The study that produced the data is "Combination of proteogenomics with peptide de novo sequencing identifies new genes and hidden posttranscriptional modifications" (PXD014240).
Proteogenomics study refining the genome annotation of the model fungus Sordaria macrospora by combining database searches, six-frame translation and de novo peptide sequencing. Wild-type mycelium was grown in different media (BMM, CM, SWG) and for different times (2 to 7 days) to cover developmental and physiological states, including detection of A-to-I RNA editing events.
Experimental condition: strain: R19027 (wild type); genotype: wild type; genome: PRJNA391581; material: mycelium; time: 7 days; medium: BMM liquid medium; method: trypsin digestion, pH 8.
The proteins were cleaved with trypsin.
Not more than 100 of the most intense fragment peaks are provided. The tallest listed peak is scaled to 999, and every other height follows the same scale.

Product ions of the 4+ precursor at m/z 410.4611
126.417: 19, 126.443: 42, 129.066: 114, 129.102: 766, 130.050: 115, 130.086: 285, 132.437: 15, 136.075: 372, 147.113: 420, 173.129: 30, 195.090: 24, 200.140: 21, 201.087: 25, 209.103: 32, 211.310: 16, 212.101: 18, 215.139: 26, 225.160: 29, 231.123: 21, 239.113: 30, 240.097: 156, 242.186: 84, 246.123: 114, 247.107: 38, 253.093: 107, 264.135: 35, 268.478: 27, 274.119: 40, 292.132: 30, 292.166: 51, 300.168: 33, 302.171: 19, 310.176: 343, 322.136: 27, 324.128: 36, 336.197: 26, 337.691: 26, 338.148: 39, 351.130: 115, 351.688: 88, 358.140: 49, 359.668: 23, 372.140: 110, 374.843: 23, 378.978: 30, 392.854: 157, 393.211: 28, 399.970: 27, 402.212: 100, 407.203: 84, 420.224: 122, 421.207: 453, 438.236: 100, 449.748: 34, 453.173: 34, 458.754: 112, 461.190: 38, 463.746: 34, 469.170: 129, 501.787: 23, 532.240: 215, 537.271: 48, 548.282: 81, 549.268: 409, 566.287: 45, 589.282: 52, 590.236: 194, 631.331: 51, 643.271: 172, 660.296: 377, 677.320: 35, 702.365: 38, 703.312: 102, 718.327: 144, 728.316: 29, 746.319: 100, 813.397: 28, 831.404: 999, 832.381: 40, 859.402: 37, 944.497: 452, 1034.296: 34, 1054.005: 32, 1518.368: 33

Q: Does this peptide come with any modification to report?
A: No modification to report.

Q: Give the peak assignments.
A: y1-H2O 129.102, y1-NH3 130.086, imm(Y) 136.075, y1 147.113, internal-AE 201.087, internal-HA 209.103, b2-NH3 225.160, b2 242.186, internal-HD 253.093, internal-QY-CO 264.135, internal-QY 292.132, y2-H2O 292.166, y2 310.176, internal-DHA 324.128, internal-HAE 338.148, b6 2+ 351.688, b7-H2O 2+ 407.203, y3-H2O 420.224, y3-NH3 421.207, y3 438.236, internal-DHAE 453.173, internal-HDHA 461.190, b8-H2O 2+ 463.746, b9 2+ 537.271, y4-H2O 548.282, y4-NH3 549.268, y4 566.287, b5 631.331, y5-H2O 677.320, b6 702.365, b7-H2O 813.397, b7 831.404, b8 944.497

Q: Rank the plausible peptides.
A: IKHDHAELEQQYK (confidence 99%)

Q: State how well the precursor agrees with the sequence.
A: The theoretical m/z is 410.4613, which gives an error of -0.5 ppm.

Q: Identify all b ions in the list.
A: b2, b5, b6, b7, b8 and b9.

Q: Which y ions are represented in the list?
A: y1, y2, y3 and y4.